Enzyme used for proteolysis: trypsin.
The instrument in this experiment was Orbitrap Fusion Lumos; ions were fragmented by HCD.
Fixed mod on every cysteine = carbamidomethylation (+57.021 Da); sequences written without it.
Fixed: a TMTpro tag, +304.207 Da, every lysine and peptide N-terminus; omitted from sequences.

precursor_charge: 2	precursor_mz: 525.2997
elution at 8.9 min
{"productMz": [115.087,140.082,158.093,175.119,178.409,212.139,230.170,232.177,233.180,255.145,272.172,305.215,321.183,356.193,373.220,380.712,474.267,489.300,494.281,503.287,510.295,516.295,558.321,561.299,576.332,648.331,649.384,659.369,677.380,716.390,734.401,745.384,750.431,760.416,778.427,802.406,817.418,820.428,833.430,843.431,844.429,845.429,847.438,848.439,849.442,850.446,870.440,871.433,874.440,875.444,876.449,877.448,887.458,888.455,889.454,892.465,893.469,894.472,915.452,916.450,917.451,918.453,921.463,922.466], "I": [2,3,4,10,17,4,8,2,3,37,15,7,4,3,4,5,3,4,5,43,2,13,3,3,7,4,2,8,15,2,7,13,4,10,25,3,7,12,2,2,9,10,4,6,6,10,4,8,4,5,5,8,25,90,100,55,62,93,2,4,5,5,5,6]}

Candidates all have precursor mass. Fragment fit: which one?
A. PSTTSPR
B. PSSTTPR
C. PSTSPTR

B.

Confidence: 99%
Assigned peaks:
- y1-NH3+, 158.093
- y1+, 175.119
- y2-NH3+, 255.145
- y2+, 272.172
- intact tag, 305.215
- y3-NH3+, 356.193
- y3+, 373.220
- y4+, 474.267
- b2+, 489.300
- p-H2O++, 516.295
- b3-H2O+, 558.321
- y5+, 561.299
- b3+, 576.332
- y6+, 648.331
- a4+, 649.384
- b4-H2O+, 659.369
- b4+, 677.380
- a5+, 750.431
- b5-H2O+, 760.416
- b5+, 778.427